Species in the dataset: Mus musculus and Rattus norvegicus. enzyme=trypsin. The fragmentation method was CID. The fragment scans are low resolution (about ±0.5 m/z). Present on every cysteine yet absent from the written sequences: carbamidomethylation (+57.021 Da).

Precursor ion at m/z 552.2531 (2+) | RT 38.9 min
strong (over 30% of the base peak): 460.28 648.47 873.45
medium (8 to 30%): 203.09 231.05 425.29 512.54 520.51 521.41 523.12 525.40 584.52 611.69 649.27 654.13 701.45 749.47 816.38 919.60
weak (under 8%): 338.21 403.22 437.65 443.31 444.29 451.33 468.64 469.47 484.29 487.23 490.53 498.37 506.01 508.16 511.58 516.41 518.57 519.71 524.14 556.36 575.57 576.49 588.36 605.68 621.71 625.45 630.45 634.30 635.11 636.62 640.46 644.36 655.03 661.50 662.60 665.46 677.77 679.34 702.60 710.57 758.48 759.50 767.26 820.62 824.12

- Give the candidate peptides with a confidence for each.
  TEGDYLSYR
Certainty: 99%

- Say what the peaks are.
  a2: 203.09
b2: 231.05
y2: 338.21
b4: 403.22
y3: 425.29
y4-NH3: 521.41
b6: 679.34
y5: 701.45
y5 isotope: 702.60
y6: 816.38
y7: 873.45

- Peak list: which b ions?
  b2, b4 and b6.

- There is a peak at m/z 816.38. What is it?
  m/z 816.38 is due to y6, that is, the last 6 residues (DYLSYR), charge 1+.

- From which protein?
  Erbin (Erbin, Q80TH2, Mus musculus), residues 1093 to 1101 (other genes whose proteins hold it: 2).

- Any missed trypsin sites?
  No missed sites.